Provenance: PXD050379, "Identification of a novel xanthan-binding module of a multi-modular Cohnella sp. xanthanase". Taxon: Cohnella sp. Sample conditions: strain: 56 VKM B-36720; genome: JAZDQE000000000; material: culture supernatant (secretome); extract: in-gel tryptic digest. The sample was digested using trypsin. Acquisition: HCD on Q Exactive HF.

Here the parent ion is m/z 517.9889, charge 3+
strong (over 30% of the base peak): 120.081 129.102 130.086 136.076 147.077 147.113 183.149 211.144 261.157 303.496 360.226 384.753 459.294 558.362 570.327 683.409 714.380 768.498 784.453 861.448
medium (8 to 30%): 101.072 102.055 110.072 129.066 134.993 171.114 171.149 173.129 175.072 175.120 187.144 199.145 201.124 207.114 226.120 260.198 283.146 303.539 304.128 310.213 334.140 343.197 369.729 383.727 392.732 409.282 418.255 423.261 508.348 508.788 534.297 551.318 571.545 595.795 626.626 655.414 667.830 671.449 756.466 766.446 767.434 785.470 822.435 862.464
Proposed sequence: KALEAGLTPIVVVNK, probability 99%
Modifications: none
Chemical formula: C71H126N18O20
Mass error: +3.4 ppm
Matched intensity: 62%
Peak assignments: 384.753: y7++ | 768.498: y7+ | 683.409: b7+ | 558.362: y5+ | 129.102: y1-H2O+ | 261.157: y2+ | 183.149: int PI-CO | 570.327: b6+ | 147.113: y1+ | 459.294: y4+ | 784.453: b8+ | 130.086: y1-NH3+ | 211.144: int PI | 360.226: y3+ | 409.282: int PIVV | 392.732: b8++ | 766.446: b8-H2O+ | 671.449: y6+ | 310.213: int PIV | 102.055: imm(E) | 508.348: int PIVVV | 655.414: a7+ | 199.145: int VV | 343.197: y3-NH3+ | 129.066: int AG | 101.072: int AG-CO | 383.727: b8-H2O++ | 767.434: b8-NH3+ | 171.149: int VV-CO | 756.466: a8+ | 171.114: int GL